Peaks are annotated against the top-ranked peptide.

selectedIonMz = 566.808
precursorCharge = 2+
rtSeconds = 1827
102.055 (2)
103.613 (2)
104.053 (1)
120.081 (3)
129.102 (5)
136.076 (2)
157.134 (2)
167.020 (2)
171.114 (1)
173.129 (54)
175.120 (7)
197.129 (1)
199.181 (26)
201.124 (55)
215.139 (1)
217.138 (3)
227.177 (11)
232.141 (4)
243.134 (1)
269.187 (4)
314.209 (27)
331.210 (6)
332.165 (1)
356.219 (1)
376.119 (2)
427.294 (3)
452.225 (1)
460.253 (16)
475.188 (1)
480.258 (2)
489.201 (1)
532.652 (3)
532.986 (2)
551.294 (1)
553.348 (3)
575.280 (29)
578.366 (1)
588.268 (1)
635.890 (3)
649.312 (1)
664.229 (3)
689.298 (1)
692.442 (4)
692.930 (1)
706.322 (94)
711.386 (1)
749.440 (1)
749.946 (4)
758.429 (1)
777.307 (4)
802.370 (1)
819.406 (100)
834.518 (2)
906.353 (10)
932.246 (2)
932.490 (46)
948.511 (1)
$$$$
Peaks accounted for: 175.120 -> y1; 232.141 -> y2; 331.210 -> y3; 460.253 -> y4; 575.280 -> y5; 706.322 -> y6; 819.406 -> y7; 932.490 -> y8; 201.124 -> b2; 314.209 -> b3; 427.294 -> b4; 689.298 -> y6-NH3; 173.129 -> a2; 199.181 -> internal LI-CO; 227.177 -> internal LI; 376.119 -> internal MDE; 475.188 -> internal MDEV; 489.201 -> internal IMDE; 102.055 -> immonium E; 104.053 -> immonium M
Possible identities:
1. SLIIMDEVGR - leaning, 70%
2. SLILMDEVGR - doubtful, 30%
Observed mass: 1131.601 Da

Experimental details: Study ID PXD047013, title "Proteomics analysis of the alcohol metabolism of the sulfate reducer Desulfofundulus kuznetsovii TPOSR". The sample was prepared from Desulfofundulus sp. TPOSR. The sample: strain: TPOSR (DSM 110707); genome: GCF_011393055.1; material: cells; treatment: lactate (20 mM) as electron donor; time: mid-exponential phase. Proteins were cut into peptides with trypsin. Spectra were acquired by HCD fragmentation; the instrument was Orbitrap Exploris 480.